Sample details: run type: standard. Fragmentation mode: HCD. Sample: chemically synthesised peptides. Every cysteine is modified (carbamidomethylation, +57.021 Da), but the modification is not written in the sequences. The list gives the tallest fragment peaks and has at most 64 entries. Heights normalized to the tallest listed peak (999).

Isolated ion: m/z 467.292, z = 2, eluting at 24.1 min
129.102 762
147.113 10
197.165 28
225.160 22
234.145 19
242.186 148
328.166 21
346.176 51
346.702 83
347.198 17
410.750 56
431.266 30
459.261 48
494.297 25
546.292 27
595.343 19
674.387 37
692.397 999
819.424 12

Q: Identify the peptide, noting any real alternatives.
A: LKPTFISK [99%]

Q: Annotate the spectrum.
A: 129.102 (y1-18) | 147.113 (y1) | 225.160 (b2-17) | 234.145 (y2) | 242.186 (b2) | 328.166 (internal PTF-18) | 346.176 (internal PTF) | 346.702 (y6^2+) | 410.750 (y7^2+) | 459.261 (internal PTFI) | 494.297 (y4) | 546.292 (internal PTFIS) | 595.343 (y5) | 674.387 (y6-18) | 692.397 (y6)